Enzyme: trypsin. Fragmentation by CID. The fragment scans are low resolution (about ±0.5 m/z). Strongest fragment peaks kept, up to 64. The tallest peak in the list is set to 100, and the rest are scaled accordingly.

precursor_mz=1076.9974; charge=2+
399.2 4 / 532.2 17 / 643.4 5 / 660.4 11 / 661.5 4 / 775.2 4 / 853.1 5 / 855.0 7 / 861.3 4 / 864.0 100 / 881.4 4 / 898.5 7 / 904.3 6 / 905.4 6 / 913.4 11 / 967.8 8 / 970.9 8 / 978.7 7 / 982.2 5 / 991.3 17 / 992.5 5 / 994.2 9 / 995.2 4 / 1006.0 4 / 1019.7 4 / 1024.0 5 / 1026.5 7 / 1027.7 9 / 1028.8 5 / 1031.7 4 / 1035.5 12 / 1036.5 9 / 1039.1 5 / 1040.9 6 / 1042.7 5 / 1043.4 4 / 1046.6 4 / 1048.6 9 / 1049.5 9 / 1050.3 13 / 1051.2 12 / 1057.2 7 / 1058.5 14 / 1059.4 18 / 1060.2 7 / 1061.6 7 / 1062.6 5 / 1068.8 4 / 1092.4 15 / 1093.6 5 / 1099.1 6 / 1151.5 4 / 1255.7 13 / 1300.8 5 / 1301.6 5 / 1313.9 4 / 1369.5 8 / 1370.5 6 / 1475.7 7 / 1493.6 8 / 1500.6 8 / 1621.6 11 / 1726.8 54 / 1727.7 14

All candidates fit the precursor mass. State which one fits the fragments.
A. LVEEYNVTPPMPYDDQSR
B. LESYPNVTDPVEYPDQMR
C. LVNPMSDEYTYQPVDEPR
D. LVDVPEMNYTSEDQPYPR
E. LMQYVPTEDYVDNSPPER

Final answer: D, LVDVPEMNYTSEDQPYPR. For the b and y ions, the match counts are 2 for A, 2 for B, 4 for C, 17 for D and 2 for E.

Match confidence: 99%
Annotation: y4 = 532.2, y5 = 660.4, y6 = 775.2, y7 = 904.3, y8 = 991.3, y9 = 1092.4, y10 = 1255.7, y11 = 1369.5, y12 = 1500.6, y14 = 1726.8, y14(2+) = 864.0, y15(2+) = 913.4, y16(2+) = 970.9, b8 = 898.5, b9 = 1061.6, b13 = 1493.6, b14 = 1621.6, b8-NH3 = 881.4, b9-H2O = 1043.4, b13-H2O = 1475.7, a4 = 399.2, y5 isotope = 661.5, b9 isotope = 1062.6, y9 isotope = 1093.6, y11 isotope = 1370.5, y14 isotope = 1727.7